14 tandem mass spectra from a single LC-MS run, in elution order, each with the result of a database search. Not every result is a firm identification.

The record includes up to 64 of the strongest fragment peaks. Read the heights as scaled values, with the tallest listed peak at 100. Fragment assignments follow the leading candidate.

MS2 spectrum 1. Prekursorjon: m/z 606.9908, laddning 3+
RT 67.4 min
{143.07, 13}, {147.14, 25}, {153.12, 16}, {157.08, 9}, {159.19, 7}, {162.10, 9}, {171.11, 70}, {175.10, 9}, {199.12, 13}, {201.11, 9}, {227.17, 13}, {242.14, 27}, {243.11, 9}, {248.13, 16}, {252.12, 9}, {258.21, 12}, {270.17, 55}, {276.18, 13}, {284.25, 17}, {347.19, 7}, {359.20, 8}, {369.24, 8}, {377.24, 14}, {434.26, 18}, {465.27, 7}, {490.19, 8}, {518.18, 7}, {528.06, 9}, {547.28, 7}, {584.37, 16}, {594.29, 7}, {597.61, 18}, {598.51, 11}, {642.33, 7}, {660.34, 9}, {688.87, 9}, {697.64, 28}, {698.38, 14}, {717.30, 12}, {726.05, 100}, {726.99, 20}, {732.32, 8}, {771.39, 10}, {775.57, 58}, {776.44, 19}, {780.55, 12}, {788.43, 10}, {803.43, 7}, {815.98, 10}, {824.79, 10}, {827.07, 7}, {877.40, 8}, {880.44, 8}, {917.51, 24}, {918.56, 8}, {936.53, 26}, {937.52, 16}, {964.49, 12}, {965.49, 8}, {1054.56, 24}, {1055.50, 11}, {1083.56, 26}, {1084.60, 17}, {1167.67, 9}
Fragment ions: 143.07 -> a2+; 147.14 -> y1+; 153.12 -> b2-H2O+; 171.11 -> b2+; 242.14 -> a3+; 252.12 -> b3-H2O+; 258.21 -> y2-H2O+; 270.17 -> b3+; 276.18 -> y2+; 347.19 -> y3+; 369.24 -> b4+; 434.26 -> y4+; 465.27 -> y12+++; 528.06 -> y9++; 547.28 -> y5+; 584.37 -> y10++; 642.33 -> y6-H2O+; 660.34 -> y6+; 697.64 -> y12++; 726.05 -> y13++; 775.57 -> y14++; 788.43 -> y7+; 815.98 -> y15-H2O++; 917.51 -> y8+; 918.56 -> y8+ M+1; 1054.56 -> y9+; 1055.50 -> y9+ M+1; 1167.67 -> y10+
Best candidate: [Acetyl]-AGVVGPELHEQLLSAEK, 0.85; alternatively something else, 0.15
Protein: Plectin (PLEC, Q15149)

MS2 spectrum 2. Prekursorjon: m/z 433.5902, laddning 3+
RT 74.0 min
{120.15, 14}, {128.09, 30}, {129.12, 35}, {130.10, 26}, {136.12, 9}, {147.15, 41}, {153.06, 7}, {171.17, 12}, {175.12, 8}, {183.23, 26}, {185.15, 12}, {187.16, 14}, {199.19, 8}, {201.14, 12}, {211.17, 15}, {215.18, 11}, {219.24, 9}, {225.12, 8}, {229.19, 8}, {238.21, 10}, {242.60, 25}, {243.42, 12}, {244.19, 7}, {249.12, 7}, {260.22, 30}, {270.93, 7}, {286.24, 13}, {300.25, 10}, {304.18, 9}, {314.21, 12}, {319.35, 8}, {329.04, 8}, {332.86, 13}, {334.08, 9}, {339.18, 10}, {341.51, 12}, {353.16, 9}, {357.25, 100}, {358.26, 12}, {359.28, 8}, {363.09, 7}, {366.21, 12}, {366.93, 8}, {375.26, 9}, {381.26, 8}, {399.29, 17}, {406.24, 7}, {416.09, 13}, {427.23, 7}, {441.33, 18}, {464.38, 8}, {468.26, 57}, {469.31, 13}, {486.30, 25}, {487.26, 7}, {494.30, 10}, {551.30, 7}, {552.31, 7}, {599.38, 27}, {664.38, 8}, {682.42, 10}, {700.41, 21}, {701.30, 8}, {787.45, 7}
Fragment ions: 128.09 -> a1+; 129.12 -> y1-H2O+; 147.15 -> y1+; 260.22 -> y2+; 300.25 -> y5++ or b5++; 357.25 -> y3+; 358.26 -> y3+ M+1; 381.26 -> b3-H2O+; 399.29 -> b3+; 468.26 -> y4-H2O+; 486.30 -> y4+; 487.26 -> y4+ M+1; 494.30 -> b4-H2O+; 599.38 -> y5+ or b5+; 682.42 -> b6-H2O+ or y6-H2O+; 700.41 -> y6+ or b6+; 787.45 -> y7+
Best candidate: [Acetyl]-IKDLSTIEPLK, 0.60; alternatively [Acetyl]-LKDISTLEPLK, 0.25; alternatively something else, 0.15
Leucine and isoleucine cannot be told apart here.

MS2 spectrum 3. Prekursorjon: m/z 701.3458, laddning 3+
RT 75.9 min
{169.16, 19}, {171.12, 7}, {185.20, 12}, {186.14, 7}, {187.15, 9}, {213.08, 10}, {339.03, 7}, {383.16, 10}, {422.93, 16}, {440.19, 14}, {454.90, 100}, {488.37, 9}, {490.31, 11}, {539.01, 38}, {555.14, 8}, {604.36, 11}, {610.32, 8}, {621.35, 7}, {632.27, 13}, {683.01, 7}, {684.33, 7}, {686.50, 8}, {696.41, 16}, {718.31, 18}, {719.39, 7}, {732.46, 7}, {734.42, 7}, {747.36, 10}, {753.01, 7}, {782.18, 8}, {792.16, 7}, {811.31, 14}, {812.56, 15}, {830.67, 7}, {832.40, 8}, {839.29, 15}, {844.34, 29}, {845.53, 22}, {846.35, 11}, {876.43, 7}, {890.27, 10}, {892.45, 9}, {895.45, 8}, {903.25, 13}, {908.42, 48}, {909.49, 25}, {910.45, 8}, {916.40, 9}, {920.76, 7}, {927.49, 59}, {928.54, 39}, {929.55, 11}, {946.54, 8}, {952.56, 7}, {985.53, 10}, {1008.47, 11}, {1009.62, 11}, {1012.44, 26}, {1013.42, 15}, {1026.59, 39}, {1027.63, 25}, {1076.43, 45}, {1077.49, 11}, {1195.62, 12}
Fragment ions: no assignments
Best candidate: unassigned

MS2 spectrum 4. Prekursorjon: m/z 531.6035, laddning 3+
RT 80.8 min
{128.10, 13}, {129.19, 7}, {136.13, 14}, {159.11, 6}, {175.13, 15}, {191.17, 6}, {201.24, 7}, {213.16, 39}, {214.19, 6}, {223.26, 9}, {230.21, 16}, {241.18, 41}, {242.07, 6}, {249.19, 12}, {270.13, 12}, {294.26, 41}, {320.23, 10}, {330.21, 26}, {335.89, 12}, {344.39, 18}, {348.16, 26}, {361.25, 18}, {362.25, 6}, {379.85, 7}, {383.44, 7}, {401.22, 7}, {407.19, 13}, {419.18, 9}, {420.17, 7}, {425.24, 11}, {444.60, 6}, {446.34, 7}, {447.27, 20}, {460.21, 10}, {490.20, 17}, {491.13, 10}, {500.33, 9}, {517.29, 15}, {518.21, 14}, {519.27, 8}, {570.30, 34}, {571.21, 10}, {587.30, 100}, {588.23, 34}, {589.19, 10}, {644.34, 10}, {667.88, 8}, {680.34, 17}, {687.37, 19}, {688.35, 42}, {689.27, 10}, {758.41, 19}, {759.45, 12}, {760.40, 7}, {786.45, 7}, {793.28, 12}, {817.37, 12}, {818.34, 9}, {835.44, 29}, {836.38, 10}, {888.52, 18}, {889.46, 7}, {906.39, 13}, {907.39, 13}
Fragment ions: 136.13 -> imm. Y; 175.13 -> y1+; 213.16 -> a2+; 241.18 -> b2+; 294.26 -> y5++; 320.23 -> b3-H2O+; 361.25 -> y3+; 379.85 -> b7++; 425.24 -> b4+; 490.20 -> y4+; 570.30 -> b5-H2O+ or y5-NH3+; 587.30 -> y5+; 667.88 -> y12-H2O++; 687.37 -> b6+; 688.35 -> y6+; 689.27 -> y6+ M+1; 758.41 -> b7+; 759.45 -> b7+ M+1; 817.37 -> y7-H2O+; 835.44 -> y7+; 836.38 -> y7+ M+1; 906.39 -> y8+
Best candidate: [Delta:H(2)C(2)]-ITPSYVAFTPEGER, 0.85; alternatively something else, 0.15

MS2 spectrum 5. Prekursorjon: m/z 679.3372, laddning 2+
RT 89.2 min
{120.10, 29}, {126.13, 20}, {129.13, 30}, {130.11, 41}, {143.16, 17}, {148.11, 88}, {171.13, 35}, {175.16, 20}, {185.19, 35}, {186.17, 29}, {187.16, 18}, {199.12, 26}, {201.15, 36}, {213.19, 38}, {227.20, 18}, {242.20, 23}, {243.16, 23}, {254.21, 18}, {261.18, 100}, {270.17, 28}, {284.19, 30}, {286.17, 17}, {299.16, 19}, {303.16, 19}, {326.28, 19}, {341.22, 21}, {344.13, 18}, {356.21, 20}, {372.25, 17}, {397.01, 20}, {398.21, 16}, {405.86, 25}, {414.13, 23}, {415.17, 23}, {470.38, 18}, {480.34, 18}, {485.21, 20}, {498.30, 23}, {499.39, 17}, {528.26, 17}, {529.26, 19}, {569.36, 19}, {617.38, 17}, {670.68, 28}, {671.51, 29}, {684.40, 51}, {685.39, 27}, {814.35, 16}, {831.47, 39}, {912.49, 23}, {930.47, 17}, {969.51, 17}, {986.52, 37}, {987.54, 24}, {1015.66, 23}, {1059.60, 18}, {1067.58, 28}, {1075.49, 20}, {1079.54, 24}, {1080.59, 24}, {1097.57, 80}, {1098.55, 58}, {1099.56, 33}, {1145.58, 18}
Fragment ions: 130.11 -> y1-H2O+; 143.16 -> a1+; 148.11 -> y1+; 171.13 -> b1+; 243.16 -> y2-H2O+; 261.18 -> y2+; 284.19 -> b2+; 470.38 -> a4+; 480.34 -> b4-H2O+; 498.30 -> b4+; 569.36 -> b5+; 684.40 -> b6+; 685.39 -> b6+ M+1; 912.49 -> b7+; 969.51 -> b8+; 1079.54 -> b9-H2O+; 1080.59 -> b9-NH3+; 1097.57 -> b9+; 1098.55 -> b9+ M+1
Best candidate: [Acetyl]-KITIADC[Nethylmaleimide]GQLE, 0.30; alternatively something else, 0.70

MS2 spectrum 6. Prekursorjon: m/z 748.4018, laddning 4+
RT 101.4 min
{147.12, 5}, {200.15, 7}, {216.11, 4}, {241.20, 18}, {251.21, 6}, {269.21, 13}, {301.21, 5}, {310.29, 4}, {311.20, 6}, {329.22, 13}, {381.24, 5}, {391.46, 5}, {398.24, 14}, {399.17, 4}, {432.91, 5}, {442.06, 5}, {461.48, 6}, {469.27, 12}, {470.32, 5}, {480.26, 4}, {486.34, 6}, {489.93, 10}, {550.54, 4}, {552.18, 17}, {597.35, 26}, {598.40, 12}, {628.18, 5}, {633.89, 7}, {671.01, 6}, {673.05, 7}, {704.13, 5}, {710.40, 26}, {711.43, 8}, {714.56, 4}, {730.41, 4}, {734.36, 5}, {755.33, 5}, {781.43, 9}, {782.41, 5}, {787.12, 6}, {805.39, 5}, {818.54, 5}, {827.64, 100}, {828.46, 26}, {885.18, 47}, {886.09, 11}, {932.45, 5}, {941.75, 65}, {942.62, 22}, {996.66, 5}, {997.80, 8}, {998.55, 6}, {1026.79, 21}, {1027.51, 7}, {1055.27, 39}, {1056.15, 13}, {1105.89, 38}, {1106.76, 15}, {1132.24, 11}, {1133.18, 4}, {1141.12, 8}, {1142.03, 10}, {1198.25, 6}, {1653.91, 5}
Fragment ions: 147.12 -> y1+; 241.20 -> a2+; 251.21 -> b2-H2O+; 269.21 -> b2+; 310.29 -> y2+; 381.24 -> y3+; 398.24 -> b3+; 399.17 -> b3+ M+1; 469.27 -> b4+; 470.32 -> b4+ M+1; 480.26 -> y4+; 552.18 -> y14+++; 597.35 -> b5+; 598.40 -> b5+ M+1; 710.40 -> b6+; 711.43 -> b6+ M+1; 714.56 -> y12++; 781.43 -> b7+; 805.39 -> y7+; 818.54 -> y14-H2O++; 827.64 -> y14++; 885.18 -> y15++; 932.45 -> y16-H2O++; 941.75 -> y16++; 996.66 -> b10+; 997.80 -> y17++; 1026.79 -> y18++; 1055.27 -> y19++; 1105.89 -> y20++; 1132.24 -> y21-H2O++; 1141.12 -> y21++; 1142.03 -> b21++; 1653.91 -> y14+
Best candidate: [Acetyl]-LLEAQIATGGIIDPEESHRLPVEVAYK, 0.75; alternatively something else, 0.25

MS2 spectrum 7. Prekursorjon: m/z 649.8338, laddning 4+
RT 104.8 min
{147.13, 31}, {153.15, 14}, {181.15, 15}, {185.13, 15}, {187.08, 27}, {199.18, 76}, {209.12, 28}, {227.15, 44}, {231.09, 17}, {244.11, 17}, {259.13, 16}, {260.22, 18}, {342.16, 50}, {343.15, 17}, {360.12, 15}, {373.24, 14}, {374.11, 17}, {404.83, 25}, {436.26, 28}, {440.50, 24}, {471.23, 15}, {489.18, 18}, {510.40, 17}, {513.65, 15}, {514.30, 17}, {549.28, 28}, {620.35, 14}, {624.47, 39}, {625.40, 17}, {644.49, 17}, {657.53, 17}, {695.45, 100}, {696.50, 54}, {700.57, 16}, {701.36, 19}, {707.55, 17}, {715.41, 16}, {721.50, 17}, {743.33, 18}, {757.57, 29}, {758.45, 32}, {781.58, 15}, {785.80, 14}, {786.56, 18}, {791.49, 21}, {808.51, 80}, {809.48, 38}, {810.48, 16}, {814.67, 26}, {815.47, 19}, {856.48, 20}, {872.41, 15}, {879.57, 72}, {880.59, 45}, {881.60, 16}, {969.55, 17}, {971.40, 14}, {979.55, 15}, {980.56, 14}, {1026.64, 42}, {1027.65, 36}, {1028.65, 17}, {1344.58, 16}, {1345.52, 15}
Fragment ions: 147.13 -> y1+; 199.18 -> a2+; 209.12 -> b2-H2O+; 227.15 -> b2+; 260.22 -> y2+; 342.16 -> b3+; 373.24 -> y3+; 404.83 -> y7++; 440.50 -> y8++; 510.40 -> y4+; 624.47 -> y5+; 625.40 -> y5+ M+1; 695.45 -> y6+; 696.50 -> y6+ M+1; 700.57 -> y12++; 721.50 -> b13++; 785.80 -> b14++; 791.49 -> y7-NH3+; 808.51 -> y7+; 809.48 -> y7+ M+1; 814.67 -> y14++ or y22+++; 856.48 -> b8+; 879.57 -> y8+; 880.59 -> y8+ M+1; 969.55 -> b9+; 1026.64 -> y9+
Best candidate: [Acetyl]-LADVDKDGLLDDEEFALANHLIK, 0.80; alternatively something else, 0.20

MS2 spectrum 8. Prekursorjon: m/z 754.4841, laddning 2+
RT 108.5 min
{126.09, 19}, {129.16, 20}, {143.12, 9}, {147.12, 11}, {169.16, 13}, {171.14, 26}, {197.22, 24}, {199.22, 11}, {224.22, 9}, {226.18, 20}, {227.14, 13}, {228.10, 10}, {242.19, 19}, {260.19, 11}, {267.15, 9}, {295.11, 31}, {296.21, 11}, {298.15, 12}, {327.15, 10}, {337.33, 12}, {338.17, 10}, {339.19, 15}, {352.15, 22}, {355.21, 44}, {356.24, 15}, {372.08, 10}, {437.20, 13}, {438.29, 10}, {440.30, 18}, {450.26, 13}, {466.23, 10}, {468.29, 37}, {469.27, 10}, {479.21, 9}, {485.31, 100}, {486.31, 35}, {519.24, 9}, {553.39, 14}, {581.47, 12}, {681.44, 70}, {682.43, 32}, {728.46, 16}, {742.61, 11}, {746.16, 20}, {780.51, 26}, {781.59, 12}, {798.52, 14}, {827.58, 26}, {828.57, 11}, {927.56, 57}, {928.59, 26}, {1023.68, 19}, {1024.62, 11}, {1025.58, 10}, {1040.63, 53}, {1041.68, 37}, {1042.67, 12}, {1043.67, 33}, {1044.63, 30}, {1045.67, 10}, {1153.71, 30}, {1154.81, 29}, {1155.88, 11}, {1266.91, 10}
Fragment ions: 129.16 -> y1-H2O+; 143.12 -> a1+; 147.12 -> y1+; 171.14 -> b1+; 224.22 -> b2-H2O+; 242.19 -> b2+; 260.19 -> y2+; 327.15 -> a3+; 355.21 -> b3+; 356.24 -> b3+ M+1; 440.30 -> a4+; 450.26 -> b4-H2O+; 468.29 -> b4+; 469.27 -> b4+ M+1; 485.31 -> y4+; 486.31 -> y4+ M+1; 553.39 -> a5+; 581.47 -> b5+; 681.44 -> y6+; 682.43 -> y6+ M+1; 728.46 -> b6+; 780.51 -> y7+; 781.59 -> y7+ M+1; 827.58 -> b7+; 828.57 -> b7+ M+1; 927.56 -> y8+; 928.59 -> y8+ M+1; 1023.68 -> b9+; 1024.62 -> b9+ M+1; 1040.63 -> y9+; 1041.68 -> y9+ M+1; 1153.71 -> y10+; 1266.91 -> y11+
Best candidate: [Acetyl]-KAIIIFVPVPQLK, 0.80; alternatively something else, 0.20

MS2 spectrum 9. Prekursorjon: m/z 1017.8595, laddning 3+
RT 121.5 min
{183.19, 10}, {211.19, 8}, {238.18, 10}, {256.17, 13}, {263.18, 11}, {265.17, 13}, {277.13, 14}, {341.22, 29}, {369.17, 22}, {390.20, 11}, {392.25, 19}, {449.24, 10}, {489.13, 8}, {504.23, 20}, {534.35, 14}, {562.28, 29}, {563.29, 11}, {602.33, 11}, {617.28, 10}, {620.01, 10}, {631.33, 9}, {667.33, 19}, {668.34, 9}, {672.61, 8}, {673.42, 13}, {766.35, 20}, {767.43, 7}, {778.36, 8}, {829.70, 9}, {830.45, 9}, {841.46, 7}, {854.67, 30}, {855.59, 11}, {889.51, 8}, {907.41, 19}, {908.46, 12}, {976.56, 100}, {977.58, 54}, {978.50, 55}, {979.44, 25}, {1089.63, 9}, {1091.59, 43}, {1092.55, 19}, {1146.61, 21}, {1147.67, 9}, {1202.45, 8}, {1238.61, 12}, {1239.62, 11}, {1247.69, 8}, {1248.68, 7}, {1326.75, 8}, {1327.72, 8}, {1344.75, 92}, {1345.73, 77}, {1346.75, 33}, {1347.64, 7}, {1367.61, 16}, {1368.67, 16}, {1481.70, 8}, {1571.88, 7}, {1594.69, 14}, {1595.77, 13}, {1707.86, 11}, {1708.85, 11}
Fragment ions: 263.18 -> b2+; 392.25 -> b3+; 449.24 -> b4+; 504.23 -> y4+; 562.28 -> b5+; 563.29 -> b5+ M+1; 620.01 -> b11++; 631.33 -> b6-H2O+; 667.33 -> y5+; 668.34 -> y5+ M+1; 766.35 -> y6+; 767.43 -> y6+ M+1; 778.36 -> b7+; 854.67 -> b15++; 907.41 -> b8+; 908.46 -> b8+ M+1; 976.56 -> y8+; 977.58 -> y8+ M+1; 978.50 -> b9+; 979.44 -> b9+ M+1; 1089.63 -> y9+; 1091.59 -> b10+; 1092.55 -> b10+ M+1; 1146.61 -> y10+; 1147.67 -> y10+ M+1; 1202.45 -> y21++; 1238.61 -> b11+; 1239.62 -> b11+ M+1; 1247.69 -> y11+; 1248.68 -> y11+ M+1; 1326.75 -> y12-H2O+; 1344.75 -> y12+; 1345.73 -> y12+ M+1; 1367.61 -> b12+; 1368.67 -> b12+ M+1; 1571.88 -> y14+; 1594.69 -> b14+; 1595.77 -> b14+ M+1; 1707.86 -> b15+; 1708.85 -> b15+ M+1
Best candidate: [Delta:H(2)C(2)]-HVEGLSEEAIM[Oxidation]ELNLPTGIPIVYELDK, 0.75; alternatively something else, 0.25

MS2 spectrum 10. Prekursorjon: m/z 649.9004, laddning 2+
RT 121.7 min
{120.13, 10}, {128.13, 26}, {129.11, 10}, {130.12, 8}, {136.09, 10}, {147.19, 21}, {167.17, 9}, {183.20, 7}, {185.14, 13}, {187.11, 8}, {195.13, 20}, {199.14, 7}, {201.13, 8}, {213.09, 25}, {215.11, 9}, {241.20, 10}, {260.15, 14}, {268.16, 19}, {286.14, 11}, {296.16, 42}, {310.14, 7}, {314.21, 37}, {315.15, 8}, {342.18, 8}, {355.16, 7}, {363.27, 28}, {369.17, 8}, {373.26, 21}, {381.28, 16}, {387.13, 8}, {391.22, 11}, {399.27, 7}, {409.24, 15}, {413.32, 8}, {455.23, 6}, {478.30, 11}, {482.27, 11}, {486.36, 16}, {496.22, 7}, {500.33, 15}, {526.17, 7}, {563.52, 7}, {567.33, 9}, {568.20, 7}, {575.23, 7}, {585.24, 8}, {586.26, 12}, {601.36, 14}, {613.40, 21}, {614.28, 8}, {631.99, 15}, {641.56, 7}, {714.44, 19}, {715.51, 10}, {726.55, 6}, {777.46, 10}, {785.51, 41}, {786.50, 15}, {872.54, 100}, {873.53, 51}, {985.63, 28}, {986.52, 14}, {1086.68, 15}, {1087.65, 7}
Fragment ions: 128.13 -> a1+; 147.19 -> y1+; 185.14 -> a2+; 195.13 -> b2-H2O+; 213.09 -> b2+; 260.15 -> y2+; 286.14 -> a3+; 296.16 -> b3-H2O+; 314.21 -> b3+; 373.26 -> y3+; 399.27 -> a4+; 409.24 -> b4-H2O+; 486.36 -> y4+; 496.22 -> b5-H2O+; 563.52 -> y11-H2O++; 567.33 -> b6-H2O+; 585.24 -> b6+; 601.36 -> y5+; 714.44 -> y6+; 715.51 -> y6+ M+1; 785.51 -> y7+; 786.50 -> y7+ M+1; 872.54 -> y8+; 873.53 -> y8+ M+1; 985.63 -> y9+; 986.52 -> y9+ M+1; 1086.68 -> y10+; 1087.65 -> y10+ M+1
Best candidate: [Acetyl]-LGTLSALDILIK, 0.85; alternatively something else, 0.15

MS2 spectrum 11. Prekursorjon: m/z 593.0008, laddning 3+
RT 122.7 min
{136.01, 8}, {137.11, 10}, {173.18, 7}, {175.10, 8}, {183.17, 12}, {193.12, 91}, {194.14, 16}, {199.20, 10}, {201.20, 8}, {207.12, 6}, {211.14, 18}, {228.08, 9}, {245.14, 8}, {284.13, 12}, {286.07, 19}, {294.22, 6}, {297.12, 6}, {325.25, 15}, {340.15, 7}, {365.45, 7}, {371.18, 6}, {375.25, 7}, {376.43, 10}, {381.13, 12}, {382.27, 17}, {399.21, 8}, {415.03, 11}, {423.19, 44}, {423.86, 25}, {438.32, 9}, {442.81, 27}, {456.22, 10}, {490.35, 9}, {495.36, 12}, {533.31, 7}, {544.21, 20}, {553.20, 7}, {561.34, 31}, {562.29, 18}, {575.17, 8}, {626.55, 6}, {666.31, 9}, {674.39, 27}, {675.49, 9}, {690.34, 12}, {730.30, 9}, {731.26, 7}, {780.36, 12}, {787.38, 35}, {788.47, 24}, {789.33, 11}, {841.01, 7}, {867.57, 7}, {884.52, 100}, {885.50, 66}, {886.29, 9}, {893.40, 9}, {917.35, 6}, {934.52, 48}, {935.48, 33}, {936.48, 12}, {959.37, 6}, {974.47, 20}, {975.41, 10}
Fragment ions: 175.10 -> y1+; 201.20 -> a2+; 211.14 -> b2-H2O+; 286.07 -> b3+; 371.18 -> a4+; 375.25 -> y3+; 381.13 -> b4-H2O+; 399.21 -> b4+; 438.32 -> b9-H2O++ or b5-H2O+; 442.81 -> y8++; 456.22 -> b5+; 490.35 -> y4+ or y9-H2O++; 544.21 -> y5-NH3+; 553.20 -> b6+; 561.34 -> y5+; 666.31 -> b7+; 674.39 -> y6+; 675.49 -> y6+ M+1; 690.34 -> y13++; 780.36 -> b8+; 787.38 -> y7+; 867.57 -> y8-NH3+; 884.52 -> y8+; 885.50 -> y8+ M+1; 893.40 -> b9+
Best candidate: [Acetyl]-EGGLGPLNIPLLADVTR, 0.75; alternatively something else, 0.25

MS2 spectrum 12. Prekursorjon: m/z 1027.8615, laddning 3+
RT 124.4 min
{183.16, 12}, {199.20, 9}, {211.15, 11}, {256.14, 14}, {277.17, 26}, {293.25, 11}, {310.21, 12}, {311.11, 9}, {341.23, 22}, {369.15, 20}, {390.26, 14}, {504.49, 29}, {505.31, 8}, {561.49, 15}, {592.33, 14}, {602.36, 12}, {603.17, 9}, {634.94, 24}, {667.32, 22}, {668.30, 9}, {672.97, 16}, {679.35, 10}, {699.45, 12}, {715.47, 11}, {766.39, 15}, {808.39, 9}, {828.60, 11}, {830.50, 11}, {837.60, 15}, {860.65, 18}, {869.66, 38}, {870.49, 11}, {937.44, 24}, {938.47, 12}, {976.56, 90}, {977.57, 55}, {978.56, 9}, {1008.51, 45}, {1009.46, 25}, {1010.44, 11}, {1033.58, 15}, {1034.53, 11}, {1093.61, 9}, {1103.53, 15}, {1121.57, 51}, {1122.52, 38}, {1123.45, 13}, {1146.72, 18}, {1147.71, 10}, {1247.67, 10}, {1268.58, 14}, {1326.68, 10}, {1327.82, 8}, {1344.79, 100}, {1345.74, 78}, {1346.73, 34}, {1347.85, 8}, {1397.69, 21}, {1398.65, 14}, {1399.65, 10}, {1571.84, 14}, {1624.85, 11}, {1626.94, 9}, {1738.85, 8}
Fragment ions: 293.25 -> b2+; 561.49 -> b10++; 592.33 -> b5+; 634.94 -> b11++; 667.32 -> y5+; 668.30 -> y5+ M+1; 672.97 -> y12++; 679.35 -> b6+; 699.45 -> b12++; 766.39 -> y6+; 808.39 -> b7+; 860.65 -> b15-H2O++; 869.66 -> b15++; 937.44 -> b8+; 938.47 -> b8+ M+1; 976.56 -> y8+; 977.57 -> y8+ M+1; 1008.51 -> b9+; 1009.46 -> b9+ M+1; 1103.53 -> b10-H2O+; 1121.57 -> b10+; 1122.52 -> b10+ M+1; 1146.72 -> y10+; 1147.71 -> y10+ M+1; 1247.67 -> y11+; 1268.58 -> b11+; 1326.68 -> y12-H2O+; 1327.82 -> y12-H2O+ M+1; 1344.79 -> y12+; 1345.74 -> y12+ M+1; 1397.69 -> b12+; 1398.65 -> b12+ M+1; 1571.84 -> y14+; 1624.85 -> b14+
Best candidate: [Acetyl]-HLEGLSEEAIM[Oxidation]ELNLPTGIPIVYELDK, 0.50; alternatively something else, 0.50

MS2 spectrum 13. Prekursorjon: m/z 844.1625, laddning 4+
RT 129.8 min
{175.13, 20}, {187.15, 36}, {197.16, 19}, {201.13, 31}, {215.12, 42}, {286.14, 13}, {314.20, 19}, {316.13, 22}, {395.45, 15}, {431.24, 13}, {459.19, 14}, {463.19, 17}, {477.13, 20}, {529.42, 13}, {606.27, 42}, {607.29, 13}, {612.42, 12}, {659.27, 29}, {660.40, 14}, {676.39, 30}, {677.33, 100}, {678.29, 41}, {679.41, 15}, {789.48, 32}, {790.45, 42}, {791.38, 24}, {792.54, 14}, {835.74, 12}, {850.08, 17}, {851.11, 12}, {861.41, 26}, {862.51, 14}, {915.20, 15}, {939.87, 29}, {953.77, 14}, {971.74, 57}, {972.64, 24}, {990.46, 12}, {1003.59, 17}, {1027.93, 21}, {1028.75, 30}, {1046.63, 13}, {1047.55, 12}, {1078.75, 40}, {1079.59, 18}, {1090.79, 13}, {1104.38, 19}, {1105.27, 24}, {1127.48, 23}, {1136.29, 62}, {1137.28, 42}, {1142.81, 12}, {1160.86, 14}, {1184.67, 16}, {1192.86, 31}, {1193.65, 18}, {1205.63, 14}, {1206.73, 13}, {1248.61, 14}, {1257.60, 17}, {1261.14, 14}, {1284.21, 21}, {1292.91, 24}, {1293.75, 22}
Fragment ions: 175.13 -> y1+; 187.15 -> a2+; 197.16 -> b2-H2O+; 201.13 -> y3++; 215.12 -> b2+; 395.45 -> y6++; 459.19 -> b4-H2O+; 477.13 -> b4+; 529.42 -> y4+; 606.27 -> b5+; 607.29 -> b5+ M+1; 659.27 -> b6-H2O+ or y5-NH3+; 676.39 -> y5+; 677.33 -> b6+; 678.29 -> b6+ M+1; 789.48 -> y6+; 790.45 -> b7+; 791.38 -> b7+ M+1; 850.08 -> y14++; 861.41 -> b8+; 862.51 -> b8+ M+1; 971.74 -> y16++; 990.46 -> b9+; 1003.59 -> y8+; 1027.93 -> y17++; 1078.75 -> y18++; 1090.79 -> y9+; 1136.29 -> y19++; 1142.81 -> b20++; 1192.86 -> y20++; 1205.63 -> y10+; 1206.73 -> y10+ M+1; 1257.60 -> y21++; 1292.91 -> y22++
Best candidate: [Acetyl]-TAFDEAIAELDTLNEDSYKDSTLIM[Oxidation]QLLR, 0.80; alternatively something else, 0.20

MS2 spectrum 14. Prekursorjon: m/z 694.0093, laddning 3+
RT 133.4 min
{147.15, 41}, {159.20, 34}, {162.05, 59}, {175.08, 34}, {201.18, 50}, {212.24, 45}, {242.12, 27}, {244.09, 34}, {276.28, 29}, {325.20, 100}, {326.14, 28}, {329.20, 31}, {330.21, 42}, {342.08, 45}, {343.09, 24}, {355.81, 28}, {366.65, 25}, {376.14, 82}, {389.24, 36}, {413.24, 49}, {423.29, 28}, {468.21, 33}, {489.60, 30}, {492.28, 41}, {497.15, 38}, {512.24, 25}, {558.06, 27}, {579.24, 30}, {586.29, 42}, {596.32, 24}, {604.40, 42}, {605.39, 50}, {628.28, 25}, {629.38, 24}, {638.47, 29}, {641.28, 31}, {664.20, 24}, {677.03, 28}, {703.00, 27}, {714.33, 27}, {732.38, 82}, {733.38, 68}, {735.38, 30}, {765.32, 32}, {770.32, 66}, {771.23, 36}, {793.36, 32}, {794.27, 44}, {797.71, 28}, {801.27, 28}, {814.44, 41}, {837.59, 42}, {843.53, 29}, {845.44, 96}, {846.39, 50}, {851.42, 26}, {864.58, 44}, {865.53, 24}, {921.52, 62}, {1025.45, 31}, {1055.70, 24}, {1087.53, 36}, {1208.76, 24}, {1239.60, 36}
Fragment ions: 147.15 -> y1+; 162.05 -> a1+; 325.20 -> a2+; 366.65 -> y6++; 376.14 -> y3+; 423.29 -> y7++; 497.15 -> b8++; 579.24 -> b4+; 604.40 -> y5+; 714.33 -> y6-H2O+; 732.38 -> y6+; 793.36 -> b6+; 845.44 -> y7+; 846.39 -> y7+ M+1; 864.58 -> y15++; 1087.53 -> y9+
Best candidate: [Acetyl]-FYPEDVAEELIQDITQK, 0.65; alternatively something else, 0.35

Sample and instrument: Species in the dataset: Homo sapiens and Mus musculus. The sample: extract: in-gel tryptic digest. Digestion: trypsin. These are HCD spectra acquired on Orbitrap Fusion Lumos. Low-resolution MS/MS; allow 0.5 m/z on fragment masses.